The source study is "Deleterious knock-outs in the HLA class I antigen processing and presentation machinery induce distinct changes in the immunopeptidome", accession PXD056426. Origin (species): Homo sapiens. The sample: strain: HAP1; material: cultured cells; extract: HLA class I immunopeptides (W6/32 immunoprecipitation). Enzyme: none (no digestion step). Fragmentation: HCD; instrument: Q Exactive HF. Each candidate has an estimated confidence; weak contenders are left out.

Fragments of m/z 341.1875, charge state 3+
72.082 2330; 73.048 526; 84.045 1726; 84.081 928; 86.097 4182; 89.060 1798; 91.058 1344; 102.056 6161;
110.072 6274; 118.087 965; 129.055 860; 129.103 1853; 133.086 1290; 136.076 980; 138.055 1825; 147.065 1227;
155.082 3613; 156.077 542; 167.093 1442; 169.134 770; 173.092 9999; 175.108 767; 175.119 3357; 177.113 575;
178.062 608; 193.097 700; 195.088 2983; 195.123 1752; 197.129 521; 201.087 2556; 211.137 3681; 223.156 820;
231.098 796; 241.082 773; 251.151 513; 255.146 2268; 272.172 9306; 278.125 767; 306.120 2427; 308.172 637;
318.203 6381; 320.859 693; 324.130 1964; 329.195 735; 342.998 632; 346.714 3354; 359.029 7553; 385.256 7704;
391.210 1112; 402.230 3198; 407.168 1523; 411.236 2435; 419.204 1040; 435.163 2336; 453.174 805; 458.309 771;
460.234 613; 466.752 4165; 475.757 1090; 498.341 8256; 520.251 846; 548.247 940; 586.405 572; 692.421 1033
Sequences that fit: {"AEEGHIIPR": "99%"}
PTMs: none
Precursor mass error: +5.3 ppm
Matched intensity: 65%
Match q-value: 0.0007
Species: Homo sapiens
Explained peaks:
84.045: Imm-E-H2O
86.097: Imm-L/I
102.056: Imm-E
110.072: Imm-H
167.093: int GH-CO
173.092: a2
175.119: y1
195.088: int GH
201.087: b2
223.156: int HI-CO
251.151: int HI
255.146: y2-NH3
272.172: y2
306.120: int EGH-H2O
308.172: int GHI
318.203: y5++
324.130: int EGH
346.714: y6++
385.256: y3
402.230: y7-H2O++
411.236: y7++
453.174: int EEGH
466.752: y8-H2O++
475.757: y8++
498.341: y4
692.421: y6